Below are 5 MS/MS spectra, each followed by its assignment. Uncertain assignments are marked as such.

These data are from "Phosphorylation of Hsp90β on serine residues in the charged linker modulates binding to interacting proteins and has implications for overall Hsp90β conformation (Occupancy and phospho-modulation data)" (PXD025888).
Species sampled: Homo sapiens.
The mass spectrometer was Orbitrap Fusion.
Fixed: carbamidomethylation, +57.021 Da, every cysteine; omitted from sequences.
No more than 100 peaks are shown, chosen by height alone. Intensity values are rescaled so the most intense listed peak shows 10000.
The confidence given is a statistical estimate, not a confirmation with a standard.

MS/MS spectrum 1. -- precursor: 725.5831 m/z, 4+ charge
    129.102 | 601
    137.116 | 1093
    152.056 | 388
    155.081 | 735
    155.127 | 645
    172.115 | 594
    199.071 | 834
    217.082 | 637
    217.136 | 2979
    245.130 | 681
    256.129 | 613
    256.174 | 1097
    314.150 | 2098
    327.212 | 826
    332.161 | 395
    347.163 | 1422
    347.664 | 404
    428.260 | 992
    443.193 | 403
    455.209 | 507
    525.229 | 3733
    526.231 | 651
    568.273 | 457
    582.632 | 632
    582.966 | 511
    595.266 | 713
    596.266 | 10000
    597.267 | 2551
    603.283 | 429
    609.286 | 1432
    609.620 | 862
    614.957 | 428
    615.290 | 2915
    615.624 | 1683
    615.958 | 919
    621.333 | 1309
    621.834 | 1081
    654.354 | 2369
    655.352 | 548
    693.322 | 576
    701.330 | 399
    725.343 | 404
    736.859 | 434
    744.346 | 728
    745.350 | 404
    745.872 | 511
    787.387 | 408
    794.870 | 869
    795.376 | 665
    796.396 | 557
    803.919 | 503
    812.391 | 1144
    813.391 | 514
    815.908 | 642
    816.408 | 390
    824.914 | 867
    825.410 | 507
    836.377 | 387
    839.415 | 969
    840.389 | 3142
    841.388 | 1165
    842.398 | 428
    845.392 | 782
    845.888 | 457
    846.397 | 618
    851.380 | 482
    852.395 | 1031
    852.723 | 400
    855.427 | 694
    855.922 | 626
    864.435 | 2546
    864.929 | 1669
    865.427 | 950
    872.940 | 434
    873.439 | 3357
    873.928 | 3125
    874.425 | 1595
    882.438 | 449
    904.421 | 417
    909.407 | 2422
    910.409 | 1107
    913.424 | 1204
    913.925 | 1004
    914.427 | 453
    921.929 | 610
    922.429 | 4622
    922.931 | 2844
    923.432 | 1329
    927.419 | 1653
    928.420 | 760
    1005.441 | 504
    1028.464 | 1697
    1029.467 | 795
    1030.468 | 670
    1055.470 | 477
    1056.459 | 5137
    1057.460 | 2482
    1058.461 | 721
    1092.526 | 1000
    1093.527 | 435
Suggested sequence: R[Label:13C(6)15N(4)]GEGDAPFSEPGTTSTQR[Label:13C(6)15N(4)]PSS[Phospho]PETATK[Label:13C(6)15N(2)]
Confidence: 80%
Also possible: R[Label:13C(6)15N(4)]GEGDAPFSEPGTTSTQR[Label:13C(6)15N(4)]PS[Phospho]SPETATK[Label:13C(6)15N(2)] 15%
Same sequence; the site is what is uncertain.
From protein: Serine/arginine repetitive matrix protein 2 (SRRM2, Q9UQ35)
Assignments (first sequence): y1-H2O+ (137.116), int PG (155.081), y1+ (155.127), int SE-H2O (199.071), int SE (217.082), int PF-CO (217.136), int PF (245.130), int PGT (256.129), y2+ (256.174), int PFS-H2O (314.150), y3+ (327.212), int PFS (332.161), b7++ (347.163), b7++ 13C (347.664), y4+ (428.260), b9-H2O++ (455.209), b5+ (525.229), b5+ 13C (526.231), a6+ (568.273), b6+ (596.266), b6+ 13C (597.267), y17+++ (615.290), y17+++ 13C (615.624), y17+++ 13C2 (615.958), y6+ (654.354), y6+ 13C (655.352), b7+ (693.322), y13++ (744.346), y14++ (794.870), y14++ 13C (795.376), a8+ (812.391), a8+ 13C (813.391), y16-H3PO4++ (824.914), y16-H3PO4++ 13C (825.410), b8+ (840.389), b8+ 13C (841.388), b8+ 13C2 (842.398), y15++ (845.392), y15++ 13C (845.888), y15++ 13C2 (846.397), y17-H3PO4++ (873.439), y17-H3PO4++ 13C (873.928), y17-H3PO4++ 13C2 (874.425), b9-H2O+ (909.407), b9-H2O+ 13C (910.409), y17-H2O++ (913.424), y17-H2O++ 13C (913.925), y17-H2O++ 13C2 (914.427), y17++ (922.429), y17++ 13C (922.931), y17++ 13C2 (923.432), b9+ (927.419), b9+ 13C (928.420), y9+ (1005.441), a10+ (1028.464), a10+ 13C (1029.467), a10+ 13C2 (1030.468), b10+ (1056.459), b10+ 13C (1057.460), b10+ 13C2 (1058.461)

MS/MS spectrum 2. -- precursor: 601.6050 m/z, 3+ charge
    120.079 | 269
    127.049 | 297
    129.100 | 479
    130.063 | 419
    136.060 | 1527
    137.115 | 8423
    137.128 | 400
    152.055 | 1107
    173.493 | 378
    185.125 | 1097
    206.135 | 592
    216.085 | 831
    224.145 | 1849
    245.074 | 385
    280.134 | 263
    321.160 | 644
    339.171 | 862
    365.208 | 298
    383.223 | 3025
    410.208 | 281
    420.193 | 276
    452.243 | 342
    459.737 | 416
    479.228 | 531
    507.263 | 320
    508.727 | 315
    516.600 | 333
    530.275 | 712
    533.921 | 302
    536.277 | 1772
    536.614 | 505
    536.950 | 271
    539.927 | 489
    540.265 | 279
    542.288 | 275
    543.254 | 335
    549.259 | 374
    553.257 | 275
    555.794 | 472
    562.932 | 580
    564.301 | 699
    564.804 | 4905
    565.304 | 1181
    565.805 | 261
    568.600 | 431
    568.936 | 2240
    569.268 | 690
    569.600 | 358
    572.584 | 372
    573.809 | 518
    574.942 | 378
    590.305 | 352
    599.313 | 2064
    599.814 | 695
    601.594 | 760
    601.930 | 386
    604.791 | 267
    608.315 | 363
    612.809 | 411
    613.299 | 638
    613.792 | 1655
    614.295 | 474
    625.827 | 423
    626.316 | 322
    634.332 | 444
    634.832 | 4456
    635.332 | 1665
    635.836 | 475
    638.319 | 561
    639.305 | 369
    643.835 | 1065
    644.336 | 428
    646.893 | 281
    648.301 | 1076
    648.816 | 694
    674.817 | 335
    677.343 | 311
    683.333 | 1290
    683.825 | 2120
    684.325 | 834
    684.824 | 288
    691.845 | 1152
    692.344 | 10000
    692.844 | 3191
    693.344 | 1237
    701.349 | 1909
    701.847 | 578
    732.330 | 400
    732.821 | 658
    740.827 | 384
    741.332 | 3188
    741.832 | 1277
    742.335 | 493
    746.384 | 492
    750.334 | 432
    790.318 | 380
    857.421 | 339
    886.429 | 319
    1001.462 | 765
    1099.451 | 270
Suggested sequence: SK[Label:13C(6)15N(2)]DAS[Phospho]PINR[Label:13C(6)15N(4)]WS[Phospho]PTR[Label:13C(6)15N(4)]
Confidence: 99%
Theoretical neutral mass: 1801.7908 Da
Mass error: +1.3 ppm
Share of listed intensity explained: 35%
From protein: Serine/threonine-protein kinase PRP4 homolog (PRP4K, Q13523)
Assignments: y1+ (185.125), b2-H2O+ (206.135), b2+ (224.145), b3-H2O+ (321.160), b3+ (339.171), y3-H2O+ (365.208), y3+ (383.223), b4+ (410.208), y4-H3PO4+ (452.243), y7-H3PO4++ (459.737), b5-H3PO4+ (479.228), y7++ (508.727), y9-H3PO4++ (564.804), y9-H3PO4++ 13C (565.304), y9-H3PO4++ 13C2 (565.805), prec-H3PO4+++ (568.936), prec-H3PO4+++ 13C (569.268), prec-H3PO4+++ 13C2 (569.600), y13+++ (572.584), prec+++ (601.594), prec+++ 13C (601.930), y9-H2O++ (604.791), y9++ (613.792), y9++ 13C (614.295), y5-H3PO4+ (638.319), y10-H3PO4++ (648.301), y11-H3PO4++ (683.825), y11-H3PO4++ 13C (684.325), y11-H3PO4++ 13C2 (684.824), y12-H3PO4++ (741.332), y12-H3PO4++ 13C (741.832), y12-H3PO4++ 13C2 (742.335), y12++ (790.318)

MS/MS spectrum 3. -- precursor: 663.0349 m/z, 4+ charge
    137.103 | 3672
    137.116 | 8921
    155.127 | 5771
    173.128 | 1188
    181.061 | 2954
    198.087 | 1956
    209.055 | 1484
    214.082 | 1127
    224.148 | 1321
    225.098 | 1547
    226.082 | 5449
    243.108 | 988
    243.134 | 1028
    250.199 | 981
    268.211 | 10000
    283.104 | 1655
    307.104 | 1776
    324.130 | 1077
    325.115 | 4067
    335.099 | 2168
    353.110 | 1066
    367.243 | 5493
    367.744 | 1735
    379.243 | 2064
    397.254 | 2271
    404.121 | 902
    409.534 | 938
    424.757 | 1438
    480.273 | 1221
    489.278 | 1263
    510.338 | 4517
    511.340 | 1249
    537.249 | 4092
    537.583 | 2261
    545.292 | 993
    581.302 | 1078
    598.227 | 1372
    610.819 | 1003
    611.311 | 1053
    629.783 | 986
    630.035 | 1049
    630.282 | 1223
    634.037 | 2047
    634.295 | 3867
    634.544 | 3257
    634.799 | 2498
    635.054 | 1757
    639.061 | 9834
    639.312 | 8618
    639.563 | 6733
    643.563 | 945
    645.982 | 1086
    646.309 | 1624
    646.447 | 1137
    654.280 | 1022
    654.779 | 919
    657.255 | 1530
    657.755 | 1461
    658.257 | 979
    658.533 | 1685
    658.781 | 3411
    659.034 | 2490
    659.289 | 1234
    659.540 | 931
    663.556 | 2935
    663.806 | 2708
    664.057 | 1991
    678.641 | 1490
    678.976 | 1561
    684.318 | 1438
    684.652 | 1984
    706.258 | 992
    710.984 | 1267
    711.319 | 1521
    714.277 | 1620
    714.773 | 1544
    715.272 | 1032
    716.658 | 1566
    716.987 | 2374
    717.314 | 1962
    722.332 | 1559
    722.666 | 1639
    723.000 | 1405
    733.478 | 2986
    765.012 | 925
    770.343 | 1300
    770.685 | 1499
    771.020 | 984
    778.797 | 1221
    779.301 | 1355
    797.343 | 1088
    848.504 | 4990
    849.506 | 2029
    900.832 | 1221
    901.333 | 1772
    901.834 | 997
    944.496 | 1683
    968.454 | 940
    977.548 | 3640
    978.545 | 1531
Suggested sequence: QNGSNDSDR[Label:13C(6)15N(4)]YS[Phospho]DNEEDSK[Label:13C(6)15N(2)]IELK[Label:13C(6)15N(2)]
Confidence: 45%
Also possible: QNGSNDS[Phospho]DR[Label:13C(6)15N(4)]YSDNEEDSK[Label:13C(6)15N(2)]IELK[Label:13C(6)15N(2)] 35%; QNGS[Phospho]NDSDR[Label:13C(6)15N(4)]YSDNEEDSK[Label:13C(6)15N(2)]IELK[Label:13C(6)15N(2)] 15%
Same sequence; the site is what is uncertain.
From protein: Lamina-associated polypeptide 2, isoforms beta/gamma (TMPO, P42167)
Assignments (first sequence): y1-H2O+ (137.116), y1+ (155.127), b2-H2O+ (225.098), b2-NH3+ (226.082), b2+ (243.108), y2-H2O+ (250.199), y2+ (268.211), b3-NH3+ (283.104), y6++ (367.243), y6++ 13C (367.744), y3-H2O+ (379.243), y3+ (397.254), y7++ (424.757), y8-H2O++ (480.273), y8++ (489.278), y4+ (510.338), y4+ 13C (511.340), b6-H2O+ (598.227), y10++ (610.819), y10++ 13C (611.311), y5+ (646.447), prec-H2O++++ (658.533), prec-NH3++++ (658.781), prec-NH3++++ 13C (659.034), prec-NH3++++ 13C2 (659.289), prec-NH3++++ 13C3 (659.540), y16+++ (678.641), y16+++ 13C (678.976), y6+ (733.478), y7+ (848.504), y7+ 13C (849.506), y16-H3PO4++ (968.454), y8+ (977.548), y8+ 13C (978.545)

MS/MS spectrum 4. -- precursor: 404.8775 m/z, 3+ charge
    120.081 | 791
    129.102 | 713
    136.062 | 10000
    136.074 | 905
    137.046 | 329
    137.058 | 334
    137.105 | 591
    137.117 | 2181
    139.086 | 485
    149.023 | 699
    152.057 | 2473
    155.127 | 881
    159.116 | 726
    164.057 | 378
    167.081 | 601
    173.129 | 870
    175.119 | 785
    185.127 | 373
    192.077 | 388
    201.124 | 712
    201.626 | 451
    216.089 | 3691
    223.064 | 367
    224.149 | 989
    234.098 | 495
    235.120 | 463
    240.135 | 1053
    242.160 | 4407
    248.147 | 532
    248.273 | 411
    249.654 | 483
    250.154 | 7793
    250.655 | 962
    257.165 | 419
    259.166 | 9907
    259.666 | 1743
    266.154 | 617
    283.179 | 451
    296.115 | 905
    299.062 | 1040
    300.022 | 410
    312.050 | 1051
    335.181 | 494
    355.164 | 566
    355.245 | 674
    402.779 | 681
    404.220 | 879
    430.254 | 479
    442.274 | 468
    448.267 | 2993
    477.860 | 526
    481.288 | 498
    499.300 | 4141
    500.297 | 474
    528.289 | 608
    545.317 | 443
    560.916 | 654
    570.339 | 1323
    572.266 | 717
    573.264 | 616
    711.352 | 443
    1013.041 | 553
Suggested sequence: K[Label:13C(6)15N(2)]ELS[Phospho]PAGSISK[Label:13C(6)15N(2)]
Confidence: 99%
Theoretical neutral mass: 1211.6134 Da
Mass error: -2.2 ppm
Share of listed intensity explained: 36%
From protein: Poly(A)-specific ribonuclease PARN (PARN, O95453)
Assignments: y1-H2O+ (137.117), y1+ (155.127), y2-H2O+ (224.149), y2+ (242.160), b2-H2O+ (248.147), y5++ (250.154), y5++ 13C (250.655), b2+ (266.154), y3+ (355.245), y4+ (442.274), b4-H3PO4+ (448.267), y5-H2O+ (481.288), y5+ (499.300), y5+ 13C (500.297), b5-H3PO4+ (545.317), y6+ (570.339)

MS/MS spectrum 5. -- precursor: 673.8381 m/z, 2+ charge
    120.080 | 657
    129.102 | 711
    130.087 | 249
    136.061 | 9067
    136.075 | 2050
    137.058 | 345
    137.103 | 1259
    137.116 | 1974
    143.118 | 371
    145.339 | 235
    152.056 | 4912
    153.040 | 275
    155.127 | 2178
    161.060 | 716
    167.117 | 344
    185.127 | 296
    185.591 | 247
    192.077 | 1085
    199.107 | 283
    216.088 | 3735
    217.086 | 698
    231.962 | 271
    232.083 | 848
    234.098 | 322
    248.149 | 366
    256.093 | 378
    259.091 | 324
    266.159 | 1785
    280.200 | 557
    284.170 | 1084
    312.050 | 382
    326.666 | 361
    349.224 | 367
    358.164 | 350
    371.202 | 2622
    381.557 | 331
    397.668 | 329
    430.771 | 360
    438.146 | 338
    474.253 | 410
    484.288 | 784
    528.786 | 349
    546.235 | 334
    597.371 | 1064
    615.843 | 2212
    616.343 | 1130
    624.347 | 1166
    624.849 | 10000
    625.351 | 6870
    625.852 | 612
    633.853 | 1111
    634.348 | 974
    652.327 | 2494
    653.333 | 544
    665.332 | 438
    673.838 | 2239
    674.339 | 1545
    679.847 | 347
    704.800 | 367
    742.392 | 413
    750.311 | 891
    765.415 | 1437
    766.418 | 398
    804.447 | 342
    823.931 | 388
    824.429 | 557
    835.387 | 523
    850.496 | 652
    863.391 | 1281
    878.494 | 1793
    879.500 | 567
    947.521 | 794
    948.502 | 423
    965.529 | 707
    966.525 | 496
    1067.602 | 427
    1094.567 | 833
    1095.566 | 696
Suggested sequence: R[Label:13C(6)15N(4)]IS[Phospho]TSDILSEK[Label:13C(6)15N(2)]
Confidence: 60%
Also possible: R[Label:13C(6)15N(4)]ISTS[Phospho]DILSEK[Label:13C(6)15N(2)] 25%; R[Label:13C(6)15N(4)]IST[Phospho]SDILSEK[Label:13C(6)15N(2)] 10%
Same sequence; the site is what is uncertain.
From protein: Zinc finger C3H1 domain-containing protein (ZFC3H1, O60293)
Assignments (first sequence): y1-H2O+ (137.116), y1+ (155.127), int SE (217.086), y2-H2O+ (266.159), b2+ (280.200), y2+ (284.170), b6-H3PO4++ (326.666), b3-H3PO4+ (349.224), y3+ (371.202), y4+ (484.288), y5+ (597.371), prec-H3PO4++ (624.849), prec-H3PO4++ 13C (625.351), prec-H3PO4++ 13C2 (625.852), b6-H3PO4+ (652.327), b6-H3PO4+ 13C (653.333), prec-NH3++ (665.332), prec++ (673.838), prec++ 13C (674.339), b6+ (750.311), b7-H3PO4+ (765.415), b7-H3PO4+ 13C (766.418), a7+ (835.387), b7+ (863.391), b8-H3PO4+ (878.494), b8-H3PO4+ 13C (879.500), b9-H3PO4+ (965.529), b9-H3PO4+ 13C (966.525), b10-H3PO4+ (1094.567), b10-H3PO4+ 13C (1095.566)